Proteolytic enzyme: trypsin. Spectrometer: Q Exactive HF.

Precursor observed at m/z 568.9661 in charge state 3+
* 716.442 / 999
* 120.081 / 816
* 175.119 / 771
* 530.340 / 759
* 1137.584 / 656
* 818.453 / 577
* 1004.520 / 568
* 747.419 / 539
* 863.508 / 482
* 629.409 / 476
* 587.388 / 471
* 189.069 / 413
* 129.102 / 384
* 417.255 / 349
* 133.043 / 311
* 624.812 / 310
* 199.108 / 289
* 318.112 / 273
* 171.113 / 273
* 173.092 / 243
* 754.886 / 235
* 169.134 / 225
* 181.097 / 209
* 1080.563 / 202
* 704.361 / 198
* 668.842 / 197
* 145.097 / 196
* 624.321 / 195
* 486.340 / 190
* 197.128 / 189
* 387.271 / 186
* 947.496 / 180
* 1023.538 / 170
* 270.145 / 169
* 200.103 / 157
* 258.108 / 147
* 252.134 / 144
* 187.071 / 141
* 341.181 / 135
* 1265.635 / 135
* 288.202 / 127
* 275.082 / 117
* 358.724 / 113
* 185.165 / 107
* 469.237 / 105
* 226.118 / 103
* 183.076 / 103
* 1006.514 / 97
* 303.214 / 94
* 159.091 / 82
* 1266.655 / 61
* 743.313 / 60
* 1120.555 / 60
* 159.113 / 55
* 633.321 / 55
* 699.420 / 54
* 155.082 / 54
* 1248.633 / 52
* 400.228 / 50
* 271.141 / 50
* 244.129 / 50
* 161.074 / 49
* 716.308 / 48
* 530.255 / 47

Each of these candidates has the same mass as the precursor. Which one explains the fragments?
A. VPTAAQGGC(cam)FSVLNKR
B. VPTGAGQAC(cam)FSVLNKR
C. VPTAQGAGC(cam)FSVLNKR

A; VPTAAQGGC(cam)FSVLNKR. Matched b and y ions: 17 for A, 12 for B and 14 for C.

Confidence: near certain
Fragment assignments:
716.442  y6
120.081  imm(F)
175.119  y1
530.340  y4
1137.584  y10
863.508  y7
629.409  y5
417.255  y3
133.043  imm(C(cam))
624.812  y11-17^2
199.108  int. PT
171.113  int. PT-28
173.092  int. TA
754.886  y14^2
169.134  a2
181.097  int. PT-18
1080.563  y9
704.361  y13^2
668.842  y12^2
145.097  int. TA-28
624.321  y11-18^2
197.128  b2
1023.538  y8
270.145  int. PTA
200.103  int. AQ
252.134  int. PTA-18
341.181  int. PTAA
1265.635  y11
275.082  int. GGC(cam)
358.724  y6^2
469.237  int. PTAAQ
226.118  int. TAA-18
1006.514  y8-17
303.214  y2
1120.555  y10-17
633.321  y11^2
699.420  y6-17
155.082  int. TA-18
400.228  y3-17
271.141  int. AAQ
244.129  int. TAA